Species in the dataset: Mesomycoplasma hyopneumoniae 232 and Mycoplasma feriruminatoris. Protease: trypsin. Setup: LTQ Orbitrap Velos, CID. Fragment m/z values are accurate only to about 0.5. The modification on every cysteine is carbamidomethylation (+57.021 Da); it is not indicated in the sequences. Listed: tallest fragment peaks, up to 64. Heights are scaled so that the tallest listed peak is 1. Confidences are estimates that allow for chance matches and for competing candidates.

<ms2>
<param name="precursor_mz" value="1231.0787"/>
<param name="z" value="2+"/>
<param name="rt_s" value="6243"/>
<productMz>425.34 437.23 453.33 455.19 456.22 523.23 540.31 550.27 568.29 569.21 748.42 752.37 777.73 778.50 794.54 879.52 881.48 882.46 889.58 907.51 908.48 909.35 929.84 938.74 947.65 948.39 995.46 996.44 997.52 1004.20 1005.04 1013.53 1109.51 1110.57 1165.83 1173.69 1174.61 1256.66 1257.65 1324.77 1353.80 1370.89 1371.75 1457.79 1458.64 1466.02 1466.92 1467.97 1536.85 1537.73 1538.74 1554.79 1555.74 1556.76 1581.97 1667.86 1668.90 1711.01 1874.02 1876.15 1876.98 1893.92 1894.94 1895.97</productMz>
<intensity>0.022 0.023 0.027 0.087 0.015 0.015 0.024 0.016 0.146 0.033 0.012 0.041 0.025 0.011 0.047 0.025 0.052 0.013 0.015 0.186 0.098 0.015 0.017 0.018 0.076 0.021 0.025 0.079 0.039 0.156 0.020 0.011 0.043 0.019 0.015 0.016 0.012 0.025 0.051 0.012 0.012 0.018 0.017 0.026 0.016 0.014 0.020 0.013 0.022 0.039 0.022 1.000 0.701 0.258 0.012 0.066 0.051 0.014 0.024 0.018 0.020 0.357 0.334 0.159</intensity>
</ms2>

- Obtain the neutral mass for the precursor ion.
  The m/z less the proton mass (1.00728), all multiplied by 2, is 2460.143 Da.

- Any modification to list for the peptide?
  No.

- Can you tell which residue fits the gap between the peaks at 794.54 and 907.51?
  Difference 112.97, in line with leucine or isoleucine (L/I) (residue mass 113.08).

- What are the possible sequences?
  DPLELPEIPSNFIDEYNQDGR, 0.99

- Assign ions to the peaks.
  * 752.37 = y6
* 881.48 = y7
* 996.44 = y8
* 1109.51 = y9
* 1256.66 = y10
* 1457.79 = y12
* 1554.79 = y13
* 1667.86 = y14
* 1893.92 = y16
* 947.65 = y16^2
* 1004.20 = y17^2
* 455.19 = b4
* 568.29 = b5
* 794.54 = b7
* 907.51 = b8
* 1536.85 = y13-18
* 1537.73 = y13-17
* 437.23 = b4-18
* 540.31 = a5
* 879.52 = a8
* 456.22 = b4+i
* 569.21 = b5+i
* 882.46 = y7+i
* 908.48 = b8+i
* 997.52 = y8+i
* 1110.57 = y9+i
* 1458.64 = y12+i
* 1538.74 = y13-17+i
* 1555.74 = y13+i
* 1668.90 = y14+i
* 1894.94 = y16+i

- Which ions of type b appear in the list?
  b4, b5, b7 and b8.